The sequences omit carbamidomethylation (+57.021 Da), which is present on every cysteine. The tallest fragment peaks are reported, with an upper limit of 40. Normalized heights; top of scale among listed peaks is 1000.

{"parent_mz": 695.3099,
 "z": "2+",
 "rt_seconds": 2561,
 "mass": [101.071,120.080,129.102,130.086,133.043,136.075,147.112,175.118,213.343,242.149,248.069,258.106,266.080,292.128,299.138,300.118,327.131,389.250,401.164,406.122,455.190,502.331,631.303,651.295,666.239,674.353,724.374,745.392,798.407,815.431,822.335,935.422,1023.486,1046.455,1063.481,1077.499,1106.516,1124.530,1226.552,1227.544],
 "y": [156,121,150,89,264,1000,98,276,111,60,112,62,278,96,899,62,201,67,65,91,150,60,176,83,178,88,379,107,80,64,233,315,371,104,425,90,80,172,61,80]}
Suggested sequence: YYQLRPSDTCS [99%]
Elemental formula: C59H88N16O21S
Monoisotopic mass: 1388.6031 Da
Precursor mass error: +1.6 ppm
Share of listed intensity explained: 75%
Bonds covered: 7 of 10
Protein: Sushi domain-containing protein (M1TA67)
Protein positions: 171-181
Observed mass: 1388.605 Da
Peak identities: y2 at 266.080, y6 at 666.239, y7 at 822.335, y8 at 935.422, y9 at 1063.481, y10 at 1226.552, b2 at 327.131, b3 at 455.190, b5 at 724.374, b8 at 1023.486, b9 at 1124.530, y2-H2O at 248.069, y9-NH3 at 1046.455, b9-H2O at 1106.516, a2 at 299.138, internal QL at 242.149, internal YQ at 292.128, internal PSD at 300.118, internal PSDT at 401.164, immonium Q at 101.071, immonium C(cam) at 133.043, immonium Y at 136.075

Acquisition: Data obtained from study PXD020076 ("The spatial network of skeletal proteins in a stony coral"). The sample was obtained from Stylophora pistillata. Sample details: material: skeleton (cleaned skeletal powder); treatment: BS3 cross-linking; extract: EDTA-insoluble skeletal organic matrix. Digestion enzyme: trypsin. Spectra from Q Exactive HF.